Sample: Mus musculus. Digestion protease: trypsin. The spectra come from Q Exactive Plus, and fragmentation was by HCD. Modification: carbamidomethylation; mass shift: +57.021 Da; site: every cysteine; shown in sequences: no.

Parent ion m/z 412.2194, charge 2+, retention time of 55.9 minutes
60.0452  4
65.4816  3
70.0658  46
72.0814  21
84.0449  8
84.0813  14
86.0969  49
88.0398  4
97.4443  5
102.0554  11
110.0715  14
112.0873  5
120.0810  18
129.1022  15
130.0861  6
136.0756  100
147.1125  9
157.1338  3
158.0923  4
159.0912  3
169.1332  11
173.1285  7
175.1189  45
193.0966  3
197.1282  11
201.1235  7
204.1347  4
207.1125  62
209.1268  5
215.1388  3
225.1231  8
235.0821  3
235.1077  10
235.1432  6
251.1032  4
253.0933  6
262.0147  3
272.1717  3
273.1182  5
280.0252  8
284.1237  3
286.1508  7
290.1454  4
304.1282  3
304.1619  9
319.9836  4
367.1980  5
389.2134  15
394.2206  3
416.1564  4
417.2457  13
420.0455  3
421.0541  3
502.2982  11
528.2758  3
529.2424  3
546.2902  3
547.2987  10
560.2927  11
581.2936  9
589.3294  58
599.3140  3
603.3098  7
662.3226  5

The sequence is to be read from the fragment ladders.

The precursor sits at m/z 412.2194 with charge 2+, so the neutral mass is 822.424 Da.

Take water plus a proton (19.018) as the start and read the y series from the C-terminus:
y1 175.1189: +156.1011 = R
y2 290.1454: +115.0265 = D
y3 389.2134: +99.0680 = V
y4 502.2982: +113.0848 = L/I
y5 589.3294: +87.0312 = S
Last y -> MH+ (whole peptide): 234.10 = maybe A + Y, or F + S, or H + P; order not shown

That gives <gap 234.10>SLVDR; these steps do not settle the rest. Each L may be isoleucine.

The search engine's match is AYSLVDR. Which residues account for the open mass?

AY accounts for the 234.10 gap (calc. 234.100).
Its calculated mass is 822.424 Da, and the precursor gives 822.424.

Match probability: 99%
Matched peaks: immonium S (60.05) | immonium V (72.08) | immonium L/I (86.10) | immonium D (88.04) | immonium R-NH3 (112.09) | immonium Y (136.08) | y1-NH3 (158.09) | int(SL-CO) (173.13) | y1 (175.12) | int(SL) (201.12) | a2 (207.11) | b2 (235.11) | int(YS) (251.10) | y2-NH3 (273.12) | y2 (290.15) | b3-H2O (304.13) | y3 (389.21) | y4 (502.30) | y5 (589.33)